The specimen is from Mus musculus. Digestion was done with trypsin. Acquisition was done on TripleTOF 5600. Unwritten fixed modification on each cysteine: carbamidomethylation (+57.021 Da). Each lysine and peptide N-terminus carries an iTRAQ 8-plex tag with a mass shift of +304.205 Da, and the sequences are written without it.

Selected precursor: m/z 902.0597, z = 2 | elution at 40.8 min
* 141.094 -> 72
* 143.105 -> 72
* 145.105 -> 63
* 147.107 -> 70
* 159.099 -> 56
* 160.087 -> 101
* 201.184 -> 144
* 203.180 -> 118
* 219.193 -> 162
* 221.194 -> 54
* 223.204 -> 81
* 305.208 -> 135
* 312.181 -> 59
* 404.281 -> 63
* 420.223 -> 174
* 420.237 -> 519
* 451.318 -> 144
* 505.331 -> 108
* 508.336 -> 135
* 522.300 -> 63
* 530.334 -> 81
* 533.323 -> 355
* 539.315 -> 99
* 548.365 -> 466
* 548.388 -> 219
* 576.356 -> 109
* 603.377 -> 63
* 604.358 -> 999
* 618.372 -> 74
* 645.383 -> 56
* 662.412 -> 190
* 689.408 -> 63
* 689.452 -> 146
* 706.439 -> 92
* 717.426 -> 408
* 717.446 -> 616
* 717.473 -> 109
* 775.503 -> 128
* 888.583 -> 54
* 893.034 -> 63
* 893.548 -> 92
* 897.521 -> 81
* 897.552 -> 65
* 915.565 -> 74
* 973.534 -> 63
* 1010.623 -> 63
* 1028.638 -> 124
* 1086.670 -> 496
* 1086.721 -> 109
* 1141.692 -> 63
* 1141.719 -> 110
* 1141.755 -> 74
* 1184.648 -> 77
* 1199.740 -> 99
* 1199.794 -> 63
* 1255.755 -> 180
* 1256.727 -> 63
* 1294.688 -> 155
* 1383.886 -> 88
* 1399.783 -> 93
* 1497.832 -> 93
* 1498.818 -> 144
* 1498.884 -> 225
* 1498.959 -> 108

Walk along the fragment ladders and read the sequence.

For the precursor at m/z 902.0597 in charge state 2+, the neutral mass is 1802.105 Da.

y series, reading in from the C-terminus, initial value water plus a proton (19.018):
y1 451.318: +432.300 = K(+304.21)
y2 548.365: +97.047 = P
y3 662.412: +114.047 = N
y4 775.503: +113.091 = L/I
y5 888.583: +113.080 = L/I
y7 1086.670: +198.087 = tentatively P + T, order unknown
y? 1383.886: +297.216 = residues left unassigned
MH+ exceeds the last y ion by 419.23, corresponding to D with the terminal +304.21

Take a proton (1.007) as the start and read the b series from the N-terminus:
b1 420.237: +419.230 = D with the terminal +304.21
b2 533.323: +113.086 = L/I
b3 604.358: +71.035 = A
b4 717.446: +113.088 = L/I
b? 1028.638: +311.192 = residues left unassigned
b? 1141.719: +113.081 = L/I
b? 1255.755: +114.036 = N
(MH+ - H2O) less the final b ion: 529.35 = tentatively K(+304.21) + P, order unknown

From these steps alone: DLAL[198.087]LLNPK. L = Leu or Ile.

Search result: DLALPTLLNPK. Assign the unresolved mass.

Gap 198.087 -> PT (198.100)
The whole peptide comes to 1802.113 Da, against 1802.105 measured.

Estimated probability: 0.99
Peak identities:
- 420.237: b1
- 451.318: y1
- 505.331: a2
- 533.323: b2
- 539.315: int. PTLLN
- 548.365: y2
- 576.356: a3
- 604.358: b3
- 645.383: y3-NH3
- 662.412: y3
- 689.452: a4
- 717.446: b4
- 775.503: y4
- 888.583: y5
- 893.548: precursor-NH3++
- 897.521: b6-H2O
- 1010.623: b7-H2O
- 1028.638: b7
- 1086.670: y7
- 1141.719: b8
- 1255.755: b9
- 1383.886: y10